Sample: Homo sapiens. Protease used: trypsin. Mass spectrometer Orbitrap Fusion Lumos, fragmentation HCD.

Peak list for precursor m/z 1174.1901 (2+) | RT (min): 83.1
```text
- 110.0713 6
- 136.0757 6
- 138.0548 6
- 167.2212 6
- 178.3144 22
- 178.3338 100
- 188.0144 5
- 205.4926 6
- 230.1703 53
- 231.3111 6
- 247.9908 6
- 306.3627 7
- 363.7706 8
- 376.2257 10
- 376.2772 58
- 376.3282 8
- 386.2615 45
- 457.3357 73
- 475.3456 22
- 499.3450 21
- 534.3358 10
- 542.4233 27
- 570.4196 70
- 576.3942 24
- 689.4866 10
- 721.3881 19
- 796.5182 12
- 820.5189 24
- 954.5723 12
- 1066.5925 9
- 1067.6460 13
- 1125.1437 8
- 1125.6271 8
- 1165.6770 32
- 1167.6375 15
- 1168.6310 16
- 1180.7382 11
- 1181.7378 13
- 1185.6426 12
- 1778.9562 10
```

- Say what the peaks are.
  457.34  b2
570.42  b3
376.28  y1
230.17  whole tag
1165.68  parent-NH3^2
542.42  a3
820.52  y5
576.39  y3
475.35  y2
1168.63  y8 isotope
1167.64  y8
1181.74  b9 isotope
796.52  b5
954.57  b7
1180.74  b9
689.49  y4
534.34  b8^2
1066.59  y7

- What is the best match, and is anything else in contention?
  VK(tmt)IPEGTILTMDMLTVK(tmt) - very high

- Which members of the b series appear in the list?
  b2, b3, b5, b7, b8 and b9.

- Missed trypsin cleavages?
  It contains 1, located after K2.

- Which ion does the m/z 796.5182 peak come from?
  m/z 796.5182 is assigned as b5, that is, the first 5 residues (VKIPE), charge 1+.

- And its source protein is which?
  N-acetylneuraminate-9-phosphate synthase (NANS, Q9NR45), residues 299 to 315.